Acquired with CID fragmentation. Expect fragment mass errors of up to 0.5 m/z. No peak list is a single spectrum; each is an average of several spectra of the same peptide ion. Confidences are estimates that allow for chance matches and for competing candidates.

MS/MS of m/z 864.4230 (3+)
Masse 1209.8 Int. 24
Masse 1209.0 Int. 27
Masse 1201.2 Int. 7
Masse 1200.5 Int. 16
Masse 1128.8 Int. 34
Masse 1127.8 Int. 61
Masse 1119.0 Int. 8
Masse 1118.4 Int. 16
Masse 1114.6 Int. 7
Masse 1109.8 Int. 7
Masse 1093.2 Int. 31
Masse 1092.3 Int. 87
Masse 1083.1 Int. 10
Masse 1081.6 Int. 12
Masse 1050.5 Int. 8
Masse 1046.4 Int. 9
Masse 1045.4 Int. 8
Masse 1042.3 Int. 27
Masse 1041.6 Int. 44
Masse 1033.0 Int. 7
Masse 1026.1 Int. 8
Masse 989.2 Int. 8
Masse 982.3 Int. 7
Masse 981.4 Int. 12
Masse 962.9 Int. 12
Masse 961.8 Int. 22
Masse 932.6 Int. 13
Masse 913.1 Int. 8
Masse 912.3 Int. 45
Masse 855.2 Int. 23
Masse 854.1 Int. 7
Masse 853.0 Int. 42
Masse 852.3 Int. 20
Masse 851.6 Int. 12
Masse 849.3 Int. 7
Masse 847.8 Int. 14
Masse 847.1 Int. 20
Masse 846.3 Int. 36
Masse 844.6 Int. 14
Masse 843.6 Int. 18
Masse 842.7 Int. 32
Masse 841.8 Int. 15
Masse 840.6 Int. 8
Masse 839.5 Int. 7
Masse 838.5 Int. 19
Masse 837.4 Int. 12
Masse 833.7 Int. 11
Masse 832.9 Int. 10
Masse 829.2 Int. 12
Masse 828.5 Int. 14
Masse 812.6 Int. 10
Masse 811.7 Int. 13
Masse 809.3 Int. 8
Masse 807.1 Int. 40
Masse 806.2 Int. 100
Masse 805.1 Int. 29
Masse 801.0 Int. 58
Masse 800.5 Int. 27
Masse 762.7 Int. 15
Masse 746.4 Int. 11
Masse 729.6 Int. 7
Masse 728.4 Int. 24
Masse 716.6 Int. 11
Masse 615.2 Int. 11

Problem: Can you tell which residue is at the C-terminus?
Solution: K, that is, lysine.

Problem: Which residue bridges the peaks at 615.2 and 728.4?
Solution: Taking the difference yields 113.2, in agreement with leucine or isoleucine (L/I), residue mass 113.1.

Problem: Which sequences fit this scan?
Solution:
1. SSYATC[+57.0215]VLVSEEDTHAIIIEPEK (0.99)

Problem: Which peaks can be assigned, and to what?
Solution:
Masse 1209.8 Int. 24 ?
Masse 1209.0 Int. 27 y21++
Masse 1201.2 Int. 7 ?
Masse 1200.5 Int. 16 ?
Masse 1128.8 Int. 34 ?
Masse 1127.8 Int. 61 y20++
Masse 1119.0 Int. 8 ?
Masse 1118.4 Int. 16 ?
Masse 1114.6 Int. 7 ?
Masse 1109.8 Int. 7 ?
Masse 1093.2 Int. 31 ?
Masse 1092.3 Int. 87 y19++
Masse 1083.1 Int. 10 ?
Masse 1081.6 Int. 12 ?
Masse 1050.5 Int. 8 b10-H2O
Masse 1046.4 Int. 9 ?
Masse 1045.4 Int. 8 b19++
Masse 1042.3 Int. 27 ?
Masse 1041.6 Int. 44 y18++
Masse 1033.0 Int. 7 ?
Masse 1026.1 Int. 8 ?
Masse 989.2 Int. 8 b18++
Masse 982.3 Int. 7 b9 M+1
Masse 981.4 Int. 12 b9
Masse 962.9 Int. 12 ?
Masse 961.8 Int. 22 y17++
Masse 932.6 Int. 13 b17++
Masse 913.1 Int. 8 ?
Masse 912.3 Int. 45 y16++ or y8
Masse 855.2 Int. 23 ?
Masse 854.1 Int. 7 ?
Masse 853.0 Int. 42 ?
Masse 852.3 Int. 20 ?
Masse 851.6 Int. 12 ?
Masse 849.3 Int. 7 ?
Masse 847.8 Int. 14 ?
Masse 847.1 Int. 20 ?
Masse 846.3 Int. 36 ?
Masse 844.6 Int. 14 ?
Masse 843.6 Int. 18 ?
Masse 842.7 Int. 32 ?
Masse 841.8 Int. 15 ?
Masse 840.6 Int. 8 b15++
Masse 839.5 Int. 7 ?
Masse 838.5 Int. 19 ?
Masse 837.4 Int. 12 ?
Masse 833.7 Int. 11 ?
Masse 832.9 Int. 10 ?
Masse 829.2 Int. 12 ?
Masse 828.5 Int. 14 ?
Masse 812.6 Int. 10 ?
Masse 811.7 Int. 13 ?
Masse 809.3 Int. 8 ?
Masse 807.1 Int. 40 ?
Masse 806.2 Int. 100 y14++
Masse 805.1 Int. 29 ?
Masse 801.0 Int. 58 ?
Masse 800.5 Int. 27 ?
Masse 762.7 Int. 15 y13++ or b14-H2O++
Masse 746.4 Int. 11 ?
Masse 729.6 Int. 7 y6 M+1
Masse 728.4 Int. 24 y6
Masse 716.6 Int. 11 ?
Masse 615.2 Int. 11 y5

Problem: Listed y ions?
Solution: y5, y6, y14, y17, y18, y19, y20 and y21.

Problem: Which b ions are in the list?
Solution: b9, b15, b17, b18 and b19.